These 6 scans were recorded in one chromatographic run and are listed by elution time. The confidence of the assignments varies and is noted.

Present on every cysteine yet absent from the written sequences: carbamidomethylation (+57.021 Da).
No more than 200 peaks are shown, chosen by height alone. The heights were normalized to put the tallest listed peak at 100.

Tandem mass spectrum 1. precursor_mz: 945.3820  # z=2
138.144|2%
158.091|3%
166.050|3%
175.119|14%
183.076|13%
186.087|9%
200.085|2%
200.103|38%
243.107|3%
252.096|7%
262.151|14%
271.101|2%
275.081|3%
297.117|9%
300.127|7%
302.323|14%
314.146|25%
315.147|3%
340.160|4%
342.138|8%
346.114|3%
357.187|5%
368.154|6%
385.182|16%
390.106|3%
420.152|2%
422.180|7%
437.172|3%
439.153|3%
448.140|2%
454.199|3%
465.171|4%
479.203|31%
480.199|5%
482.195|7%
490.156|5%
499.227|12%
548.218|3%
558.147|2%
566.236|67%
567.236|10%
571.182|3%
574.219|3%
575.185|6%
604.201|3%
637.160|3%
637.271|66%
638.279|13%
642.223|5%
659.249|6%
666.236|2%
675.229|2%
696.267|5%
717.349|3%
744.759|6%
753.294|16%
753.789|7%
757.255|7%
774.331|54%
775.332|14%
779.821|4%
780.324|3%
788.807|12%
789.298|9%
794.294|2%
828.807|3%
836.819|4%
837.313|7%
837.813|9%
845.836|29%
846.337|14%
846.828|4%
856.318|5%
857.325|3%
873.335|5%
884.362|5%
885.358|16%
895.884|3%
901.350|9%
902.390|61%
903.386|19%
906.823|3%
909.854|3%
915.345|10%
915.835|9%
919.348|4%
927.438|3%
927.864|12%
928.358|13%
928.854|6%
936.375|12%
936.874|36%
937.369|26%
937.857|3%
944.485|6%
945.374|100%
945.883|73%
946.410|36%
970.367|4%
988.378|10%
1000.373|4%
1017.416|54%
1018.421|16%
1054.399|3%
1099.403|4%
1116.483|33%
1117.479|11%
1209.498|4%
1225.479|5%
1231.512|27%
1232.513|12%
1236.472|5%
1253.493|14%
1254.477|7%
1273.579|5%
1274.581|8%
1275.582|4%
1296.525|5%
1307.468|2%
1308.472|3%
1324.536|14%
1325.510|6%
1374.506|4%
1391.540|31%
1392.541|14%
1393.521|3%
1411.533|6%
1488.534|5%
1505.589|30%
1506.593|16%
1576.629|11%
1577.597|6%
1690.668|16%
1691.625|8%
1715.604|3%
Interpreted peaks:
158.091,y1-NH3
175.119,y1
183.076,b2-NH3
186.087,internal NA
200.103,b2
243.107,internal QN
262.151,y2
275.081,internal NC
297.117,b3-NH3
300.127,internal NAN
314.146,b3
315.147,b3 13C
357.187,a4
368.154,b4-NH3
385.182,b4
390.106,internal NCD
422.180,y3
479.203,y4
482.195,b5-NH3
490.156,internal CDVD
499.227,b5
566.236,y5
567.236,y5 13C
637.271,y6
638.279,y6 13C
642.223,b6-NH3
659.249,b6
753.294,y13 2+
753.789,y13 2+ 13C
757.255,b7-NH3
774.331,y7
775.332,y7 13C
788.807,y14 2+
845.836,y15 2+
846.337,y15 2+ 13C
856.318,b8-NH3
857.325,b8-NH3 13C
885.358,y8-NH3
901.350,y16-NH3 2+
902.390,y8
903.386,y8 13C
936.375,precursor-H2O 2+
936.874,precursor-NH3 2+
937.369,precursor-NH3 2+ 13C
970.367,b9-H2O
988.378,b9
1017.416,y9
1018.421,y9 13C
1099.403,b10-NH3
1116.483,y10
1117.479,y10 13C
1231.512,y11
1232.513,y11 13C
1236.472,b11-NH3
1253.493,b11
1324.536,b12
1374.506,y12-NH3
1391.540,y12
1392.541,y12 13C
1505.589,y13
1506.593,y13 13C
1576.629,y14
1690.668,y15
Top candidate: AQNANCDVDQHASGCSR [0.99]
PTMs: only the fixed ones | Formula: C70H112N28O30S2 | Matched intensity: 67%

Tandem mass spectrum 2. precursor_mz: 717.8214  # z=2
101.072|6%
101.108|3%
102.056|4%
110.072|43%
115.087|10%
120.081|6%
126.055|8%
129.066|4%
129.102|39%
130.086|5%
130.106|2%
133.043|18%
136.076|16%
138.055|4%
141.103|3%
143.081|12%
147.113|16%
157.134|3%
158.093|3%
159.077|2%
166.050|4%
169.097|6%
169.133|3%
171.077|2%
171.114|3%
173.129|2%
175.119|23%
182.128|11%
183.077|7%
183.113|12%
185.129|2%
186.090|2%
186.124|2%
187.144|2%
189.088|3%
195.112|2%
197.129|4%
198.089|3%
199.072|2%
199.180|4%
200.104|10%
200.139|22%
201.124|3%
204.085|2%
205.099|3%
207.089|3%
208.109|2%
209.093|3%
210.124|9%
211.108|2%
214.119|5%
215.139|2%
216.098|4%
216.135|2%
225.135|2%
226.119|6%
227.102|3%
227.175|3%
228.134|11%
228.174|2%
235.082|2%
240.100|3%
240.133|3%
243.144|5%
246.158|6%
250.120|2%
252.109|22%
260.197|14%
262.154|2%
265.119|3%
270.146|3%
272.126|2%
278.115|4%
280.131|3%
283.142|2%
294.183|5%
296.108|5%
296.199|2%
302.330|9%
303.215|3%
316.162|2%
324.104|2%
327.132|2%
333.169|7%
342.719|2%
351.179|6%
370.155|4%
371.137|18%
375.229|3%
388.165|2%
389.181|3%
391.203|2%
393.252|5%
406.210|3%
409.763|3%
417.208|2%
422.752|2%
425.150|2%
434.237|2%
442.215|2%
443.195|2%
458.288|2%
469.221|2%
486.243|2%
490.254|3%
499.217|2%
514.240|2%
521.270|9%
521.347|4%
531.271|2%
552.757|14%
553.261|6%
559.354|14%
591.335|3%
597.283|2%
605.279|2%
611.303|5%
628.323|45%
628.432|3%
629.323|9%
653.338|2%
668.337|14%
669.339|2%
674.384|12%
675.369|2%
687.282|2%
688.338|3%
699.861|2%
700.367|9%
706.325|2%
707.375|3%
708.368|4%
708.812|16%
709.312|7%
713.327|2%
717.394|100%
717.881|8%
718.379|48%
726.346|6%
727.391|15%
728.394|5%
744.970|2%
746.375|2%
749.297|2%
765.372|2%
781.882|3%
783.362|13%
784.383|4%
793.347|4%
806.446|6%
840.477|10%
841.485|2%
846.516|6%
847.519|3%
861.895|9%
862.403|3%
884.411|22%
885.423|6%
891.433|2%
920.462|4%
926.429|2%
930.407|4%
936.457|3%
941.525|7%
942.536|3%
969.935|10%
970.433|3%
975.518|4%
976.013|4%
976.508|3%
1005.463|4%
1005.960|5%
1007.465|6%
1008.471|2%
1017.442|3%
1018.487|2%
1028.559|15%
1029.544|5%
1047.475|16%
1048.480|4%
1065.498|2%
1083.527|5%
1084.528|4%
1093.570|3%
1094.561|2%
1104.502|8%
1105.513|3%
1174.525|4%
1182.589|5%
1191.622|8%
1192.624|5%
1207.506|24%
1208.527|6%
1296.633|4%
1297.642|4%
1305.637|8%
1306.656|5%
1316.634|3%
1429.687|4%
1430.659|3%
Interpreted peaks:
101.072,a1
120.081,Imm-F
133.043,Imm-C(cam)
136.076,Imm-Y
158.093,y1-NH3
175.119,y1
200.139,a2
210.124,b2-H2O
211.108,b2-NH3
228.134,b2
262.154,y2
316.162,y3-NH3
370.155,b3-H2O
371.137,b3-NH3
388.165,b3
417.208,y4-NH3
425.150,internal CYT
434.237,y4
521.270,y5
668.337,y6
669.339,y6 13C
708.812,precursor-H2O 2+
709.312,precursor-H2O 2+ 13C
749.297,b6-H2O
783.362,y7
884.411,y8
1047.475,y9
1048.480,y9 13C
1207.506,y10
Top candidate: QVCYTDFSTASR [0.99]
PTMs: only the fixed ones | Formula: C60H91N17O22S | Matched intensity: 21%

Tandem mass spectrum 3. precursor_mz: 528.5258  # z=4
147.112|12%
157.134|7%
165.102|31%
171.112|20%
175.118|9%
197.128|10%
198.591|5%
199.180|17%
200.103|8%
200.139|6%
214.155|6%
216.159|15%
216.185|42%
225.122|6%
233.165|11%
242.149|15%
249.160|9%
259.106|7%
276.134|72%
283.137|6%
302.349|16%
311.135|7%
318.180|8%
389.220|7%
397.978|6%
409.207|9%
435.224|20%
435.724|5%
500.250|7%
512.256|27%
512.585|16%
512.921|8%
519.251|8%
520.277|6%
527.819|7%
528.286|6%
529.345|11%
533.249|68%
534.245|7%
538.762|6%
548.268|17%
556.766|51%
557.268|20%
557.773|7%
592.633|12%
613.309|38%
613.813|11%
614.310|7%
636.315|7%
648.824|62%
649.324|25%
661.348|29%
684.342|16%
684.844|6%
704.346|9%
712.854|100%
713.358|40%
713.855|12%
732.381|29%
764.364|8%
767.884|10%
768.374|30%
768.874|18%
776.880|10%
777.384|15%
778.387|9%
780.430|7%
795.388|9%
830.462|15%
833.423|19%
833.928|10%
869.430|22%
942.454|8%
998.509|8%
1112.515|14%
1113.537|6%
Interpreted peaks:
171.112,b2
175.118,y1
200.103,internal GAA
200.139,internal AK
214.155,internal QI-CO
242.149,internal QI
276.134,internal FQ
318.180,b3
409.207,y10 3+
435.224,y7 2+
435.724,y7 2+ 13C
533.249,y4
556.766,y9 2+
557.268,y9 2+ 13C
557.773,y9 2+ 13C2
613.309,y10 2+
613.813,y10 2+ 13C
614.310,y10 2+ 13C2
648.824,y11 2+
649.324,y11 2+ 13C
661.348,y5
684.342,y12 2+
684.844,y12 2+ 13C
704.346,y13-NH3 2+
712.854,y13 2+
713.358,y13 2+ 13C
713.855,y13 2+ 13C2
732.381,y6
767.884,y14-H2O 2+
768.374,y14-NH3 2+
768.874,y14-NH3 2+ 13C
776.880,y14 2+
777.384,y14 2+ 13C
833.423,y15 2+
833.928,y15 2+ 13C
869.430,y7
1112.515,y9
Top candidate: GIFQIQGAAINEHAKPTCR [0.99]
PTMs: only the fixed ones | Formula: C91H147N29O27S | Matched intensity: 67%

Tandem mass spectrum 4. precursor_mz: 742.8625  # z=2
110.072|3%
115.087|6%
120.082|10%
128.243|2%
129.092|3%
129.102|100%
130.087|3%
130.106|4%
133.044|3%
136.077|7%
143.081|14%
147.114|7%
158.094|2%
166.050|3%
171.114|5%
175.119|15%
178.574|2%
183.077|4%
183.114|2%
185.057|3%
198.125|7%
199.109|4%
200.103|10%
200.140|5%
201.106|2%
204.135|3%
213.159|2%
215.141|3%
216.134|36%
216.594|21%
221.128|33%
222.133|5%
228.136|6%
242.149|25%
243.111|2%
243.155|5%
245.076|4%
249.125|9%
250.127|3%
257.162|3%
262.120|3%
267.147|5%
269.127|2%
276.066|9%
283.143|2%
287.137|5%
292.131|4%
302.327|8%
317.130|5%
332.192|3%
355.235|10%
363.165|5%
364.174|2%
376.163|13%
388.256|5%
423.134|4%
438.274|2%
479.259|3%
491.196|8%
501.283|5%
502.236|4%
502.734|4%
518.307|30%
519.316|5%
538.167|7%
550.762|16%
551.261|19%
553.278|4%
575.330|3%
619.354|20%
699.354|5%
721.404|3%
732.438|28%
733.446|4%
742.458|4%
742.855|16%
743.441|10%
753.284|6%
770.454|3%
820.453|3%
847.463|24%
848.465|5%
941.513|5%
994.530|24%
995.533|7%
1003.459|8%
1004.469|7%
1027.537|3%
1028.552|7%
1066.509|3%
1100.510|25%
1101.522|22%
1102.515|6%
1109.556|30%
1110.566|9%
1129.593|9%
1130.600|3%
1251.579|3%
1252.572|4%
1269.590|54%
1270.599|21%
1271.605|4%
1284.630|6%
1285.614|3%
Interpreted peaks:
120.082,Imm-F
133.044,Imm-C(cam)
158.094,y1-NH3
175.119,y1
198.125,b2-H2O
199.109,b2-NH3
216.134,b2
257.162,y2-NH3
276.066,internal CD
376.163,b3
423.134,internal CDF
491.196,b4
501.283,y4-NH3
518.307,y4
619.354,y5
699.354,y11 2+
732.438,y6
733.446,y6 13C
753.284,b6
847.463,y7
848.465,y7 13C
994.530,y8
995.533,y8 13C
1109.556,y9
1110.566,y9 13C
1251.579,y10-H2O
1252.572,y10-NH3
1269.590,y10
1270.599,y10 13C
1271.605,y10 13C2
Top candidate: SKCDFDLTPFVR [0.99]
PTMs: only the fixed ones | Formula: C66H101N17O20S | Matched intensity: 41%

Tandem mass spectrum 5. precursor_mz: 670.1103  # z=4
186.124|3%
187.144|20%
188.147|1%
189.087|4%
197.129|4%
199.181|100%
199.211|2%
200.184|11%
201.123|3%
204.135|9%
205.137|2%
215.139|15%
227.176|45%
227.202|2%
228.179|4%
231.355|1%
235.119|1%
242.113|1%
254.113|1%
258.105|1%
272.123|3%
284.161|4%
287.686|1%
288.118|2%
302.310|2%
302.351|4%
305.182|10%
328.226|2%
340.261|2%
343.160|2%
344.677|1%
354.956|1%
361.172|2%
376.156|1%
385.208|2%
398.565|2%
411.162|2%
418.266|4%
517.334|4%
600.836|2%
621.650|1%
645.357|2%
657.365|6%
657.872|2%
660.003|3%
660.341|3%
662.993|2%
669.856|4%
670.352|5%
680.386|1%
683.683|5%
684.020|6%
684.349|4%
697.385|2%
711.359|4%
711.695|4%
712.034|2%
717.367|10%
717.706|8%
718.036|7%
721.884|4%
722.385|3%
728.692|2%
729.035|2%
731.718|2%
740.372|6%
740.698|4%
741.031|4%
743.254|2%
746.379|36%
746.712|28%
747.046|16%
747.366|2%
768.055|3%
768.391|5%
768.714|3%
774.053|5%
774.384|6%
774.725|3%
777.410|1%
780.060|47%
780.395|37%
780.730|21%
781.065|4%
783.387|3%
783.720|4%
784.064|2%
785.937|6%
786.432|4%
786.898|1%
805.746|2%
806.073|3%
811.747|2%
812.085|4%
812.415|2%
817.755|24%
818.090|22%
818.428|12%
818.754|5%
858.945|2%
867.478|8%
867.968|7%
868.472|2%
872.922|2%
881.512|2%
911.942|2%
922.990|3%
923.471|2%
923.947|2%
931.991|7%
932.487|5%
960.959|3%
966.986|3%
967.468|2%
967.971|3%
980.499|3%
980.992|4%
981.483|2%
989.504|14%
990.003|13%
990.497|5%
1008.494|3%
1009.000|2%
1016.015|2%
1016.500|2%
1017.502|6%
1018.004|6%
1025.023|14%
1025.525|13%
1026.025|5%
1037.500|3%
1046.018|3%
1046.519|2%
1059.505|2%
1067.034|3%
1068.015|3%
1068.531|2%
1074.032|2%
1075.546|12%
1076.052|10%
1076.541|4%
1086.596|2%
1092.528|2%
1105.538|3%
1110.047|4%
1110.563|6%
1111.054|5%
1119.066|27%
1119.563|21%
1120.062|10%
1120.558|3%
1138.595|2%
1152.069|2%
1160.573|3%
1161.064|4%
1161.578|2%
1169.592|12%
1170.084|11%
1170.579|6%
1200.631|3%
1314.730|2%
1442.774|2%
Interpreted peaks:
186.124,y2-H2O
187.144,internal IT-CO
188.147,internal IT-CO 13C
189.087,internal TS
197.129,internal IT-H2O
199.181,a2
200.184,a2 13C
201.123,y4-NH3 2+
204.135,y2
205.137,y2 13C
215.139,internal IT
227.176,b2
228.179,b2 13C
288.118,internal TAD
305.182,y3
328.226,internal IIT
340.261,b3
361.172,internal TSTA
418.266,y4
517.334,y5
657.365,y11 2+
657.872,y11 2+ 13C
660.003,y16 3+
660.341,y16 3+ 13C
683.683,y17 3+
684.020,y17 3+ 13C
684.349,y17 3+ 13C2
717.367,y18 3+
717.706,y18 3+ 13C
718.036,y18 3+ 13C2
721.884,y12 2+
722.385,y12 2+ 13C
746.379,y19 3+
746.712,y19 3+ 13C
747.046,y19 3+ 13C2
780.060,y20 3+
780.395,y20 3+ 13C
780.730,y20 3+ 13C2
781.065,y20 3+ 13C3
785.937,y13 2+
786.432,y13 2+ 13C
817.755,y21 3+
818.090,y21 3+ 13C
818.428,y21 3+ 13C2
867.478,y14 2+
922.990,y15-H2O 2+
923.471,y15-NH3 2+
931.991,y15 2+
932.487,y15 2+ 13C
980.499,y16-H2O 2+
980.992,y16-NH3 2+
989.504,y16 2+
990.003,y16 2+ 13C
990.497,y16 2+ 13C2
1016.015,y17-H2O 2+
1016.500,y17-NH3 2+
1025.023,y17 2+
1025.525,y17 2+ 13C
1026.025,y17 2+ 13C2
1067.034,y18-NH3 2+
1075.546,y18 2+
1076.052,y18 2+ 13C
1086.596,y9
1110.047,y19-H2O 2+
1119.066,y19 2+
1119.563,y19 2+ 13C
1120.062,y19 2+ 13C2
1120.558,y19 2+ 13C3
1160.573,y20-H2O 2+
1161.064,y20-H2O 2+ 13C
1169.592,y20 2+
1170.084,y20 2+ 13C
1170.579,y20 2+ 13C2
1442.774,y12
Top candidate: LIITSTADEYKEINHRFEVLTGK [0.70] or LLITSTADEYKEINHRFEVLTGK [0.30]
Mass alone cannot separate the I and L versions.

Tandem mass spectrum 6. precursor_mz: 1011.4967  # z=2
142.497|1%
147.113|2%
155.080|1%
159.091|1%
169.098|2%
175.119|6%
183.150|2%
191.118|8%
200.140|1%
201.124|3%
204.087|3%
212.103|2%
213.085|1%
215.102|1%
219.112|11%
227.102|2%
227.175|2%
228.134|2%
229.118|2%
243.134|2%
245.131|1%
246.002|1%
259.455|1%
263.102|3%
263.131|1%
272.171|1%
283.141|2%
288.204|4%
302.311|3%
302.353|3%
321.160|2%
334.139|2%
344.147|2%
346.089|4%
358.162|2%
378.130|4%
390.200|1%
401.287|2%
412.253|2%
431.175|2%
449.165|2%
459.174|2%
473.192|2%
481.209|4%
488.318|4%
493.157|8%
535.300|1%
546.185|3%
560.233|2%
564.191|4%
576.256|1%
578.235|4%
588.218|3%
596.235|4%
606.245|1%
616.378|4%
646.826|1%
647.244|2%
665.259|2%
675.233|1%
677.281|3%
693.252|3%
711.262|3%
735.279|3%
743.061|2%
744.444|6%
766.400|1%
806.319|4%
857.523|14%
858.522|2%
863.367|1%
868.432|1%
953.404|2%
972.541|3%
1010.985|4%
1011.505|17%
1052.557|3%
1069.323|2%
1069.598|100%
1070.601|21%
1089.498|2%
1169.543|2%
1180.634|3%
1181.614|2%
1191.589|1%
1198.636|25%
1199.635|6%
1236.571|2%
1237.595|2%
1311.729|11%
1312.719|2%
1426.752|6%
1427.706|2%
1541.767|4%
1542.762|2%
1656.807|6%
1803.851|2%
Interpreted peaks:
175.119,y1
191.118,a2
201.124,internal SL
213.085,internal PD
219.112,b2
227.102,internal EP
227.175,internal LL
229.118,internal DL
243.134,internal LE
263.102,internal FD
288.204,y2
334.139,internal AFD
344.147,internal DDL
346.089,internal DDD
358.162,internal DLE
378.130,internal FDD
401.287,y3
449.165,internal AFDD
459.174,internal DDDL
481.209,b4
488.318,y4
493.157,internal FDDD
535.300,y9 2+
596.235,b5
616.378,y5
693.252,b6-H2O
711.262,b6
744.444,y6
857.523,y7
858.522,y7 13C
972.541,y8
1069.598,y9
1070.601,y9 13C
1180.634,y10-H2O
1181.614,y10-NH3
1198.636,y10
1199.635,y10 13C
1311.729,y11
1426.752,y12
1541.767,y13
1542.762,y13 13C
1656.807,y14
Top candidate: FAFDDDLEPDLQQSLLR [0.99]
PTMs: none | Formula: C90H136N22O31 | Matched intensity: 71%

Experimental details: Sample: Giardia duodenalis assemblage B. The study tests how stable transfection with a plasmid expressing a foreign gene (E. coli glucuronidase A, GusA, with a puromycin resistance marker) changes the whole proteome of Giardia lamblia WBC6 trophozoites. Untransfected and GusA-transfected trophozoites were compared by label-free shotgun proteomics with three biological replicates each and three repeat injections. Sample conditions: strain: WBC6; material: trophozoites; genotype: wild type (untransfected); medium: modified TYI-S-33. The proteins were cleaved with trypsin. Spectra were recorded on Q Exactive HF using HCD fragmentation.